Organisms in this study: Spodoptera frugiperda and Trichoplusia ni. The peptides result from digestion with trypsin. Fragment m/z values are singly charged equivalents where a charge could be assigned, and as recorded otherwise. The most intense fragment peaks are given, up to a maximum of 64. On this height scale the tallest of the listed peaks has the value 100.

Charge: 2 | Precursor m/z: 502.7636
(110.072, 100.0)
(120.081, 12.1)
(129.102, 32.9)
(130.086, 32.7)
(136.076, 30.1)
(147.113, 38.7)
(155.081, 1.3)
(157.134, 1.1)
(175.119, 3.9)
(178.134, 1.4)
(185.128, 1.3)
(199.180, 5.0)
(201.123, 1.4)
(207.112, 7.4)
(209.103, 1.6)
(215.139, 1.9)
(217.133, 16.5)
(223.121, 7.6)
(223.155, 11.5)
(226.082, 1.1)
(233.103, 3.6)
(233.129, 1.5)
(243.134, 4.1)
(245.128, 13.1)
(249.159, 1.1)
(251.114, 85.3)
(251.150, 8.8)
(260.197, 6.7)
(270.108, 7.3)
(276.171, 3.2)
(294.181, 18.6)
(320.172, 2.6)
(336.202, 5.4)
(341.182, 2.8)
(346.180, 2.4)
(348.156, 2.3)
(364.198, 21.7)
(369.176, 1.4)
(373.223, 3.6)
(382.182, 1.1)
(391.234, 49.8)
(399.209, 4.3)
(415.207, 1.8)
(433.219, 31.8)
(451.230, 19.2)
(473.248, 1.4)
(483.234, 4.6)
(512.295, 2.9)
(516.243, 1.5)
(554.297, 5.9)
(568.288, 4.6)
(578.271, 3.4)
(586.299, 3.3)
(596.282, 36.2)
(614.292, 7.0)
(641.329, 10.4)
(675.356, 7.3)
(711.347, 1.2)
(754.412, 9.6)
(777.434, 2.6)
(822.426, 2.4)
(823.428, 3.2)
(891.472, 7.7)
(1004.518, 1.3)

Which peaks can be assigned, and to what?
110.072 immonium H, 251.114 b2, 391.234 y3, 147.113 y1, 596.282 b5-18, 129.102 y1-18, 130.086 y1-17, 433.219 b4-18, 136.076 immonium Y, 364.198 b3, 451.230 b4, 294.181 y2, 217.133 internal PF-28, 245.128 internal PF, 120.081 immonium F, 223.155 internal HI-28, 641.329 y5, 754.412 y6, 251.150 internal HI, 891.472 y7, 223.121 a2, 614.292 b5, 554.297 y4, 336.202 a3, 373.223 y3-18, 233.103 b2-18, 586.299 a5, 276.171 y2-18, 348.156 internal SYP, 201.123 internal IS, 1004.518 p, 711.347 b6

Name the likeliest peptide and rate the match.
(ac)-AHISYPFK [99%]